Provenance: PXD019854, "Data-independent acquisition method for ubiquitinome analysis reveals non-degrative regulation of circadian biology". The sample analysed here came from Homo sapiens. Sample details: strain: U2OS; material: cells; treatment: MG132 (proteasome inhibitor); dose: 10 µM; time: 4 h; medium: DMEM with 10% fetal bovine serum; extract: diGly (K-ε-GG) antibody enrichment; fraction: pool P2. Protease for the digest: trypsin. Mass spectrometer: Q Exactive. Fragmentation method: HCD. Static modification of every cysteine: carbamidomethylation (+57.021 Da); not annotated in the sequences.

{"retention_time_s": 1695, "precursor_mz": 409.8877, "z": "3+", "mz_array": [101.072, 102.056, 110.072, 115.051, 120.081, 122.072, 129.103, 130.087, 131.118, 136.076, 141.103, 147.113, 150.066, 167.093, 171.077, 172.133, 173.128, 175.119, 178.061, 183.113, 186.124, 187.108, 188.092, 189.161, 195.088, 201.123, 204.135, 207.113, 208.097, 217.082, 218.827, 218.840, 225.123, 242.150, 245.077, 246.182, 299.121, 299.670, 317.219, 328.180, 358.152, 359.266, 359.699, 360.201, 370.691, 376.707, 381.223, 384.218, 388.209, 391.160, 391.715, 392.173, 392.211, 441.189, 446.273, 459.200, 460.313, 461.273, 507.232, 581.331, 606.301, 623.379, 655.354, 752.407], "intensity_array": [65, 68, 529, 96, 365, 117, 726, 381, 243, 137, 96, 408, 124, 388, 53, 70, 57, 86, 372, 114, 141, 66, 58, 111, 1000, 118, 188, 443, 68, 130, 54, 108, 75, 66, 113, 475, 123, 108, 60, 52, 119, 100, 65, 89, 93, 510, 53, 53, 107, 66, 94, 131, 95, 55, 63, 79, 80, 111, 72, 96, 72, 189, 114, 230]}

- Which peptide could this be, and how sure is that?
  1) LQSFPGHSGAVK - 0.99

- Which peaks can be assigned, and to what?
  101.07 Q immonium; 110.07 H immonium; 120.08 F immonium; 129.10 y1-H2O; 130.09 y1-NH3; 147.11 y1; 225.12 b2-NH3; 242.15 b2; 246.18 y2; 299.67 y6++; 317.22 y3; 328.18 y7++; 376.71 y8++; 461.27 y5; 507.23 internal PGHSGA; 655.35 y7; 752.41 y8

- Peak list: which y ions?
  y1, y2, y3, y5, y6, y7 and y8.

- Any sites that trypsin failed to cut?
  There are none.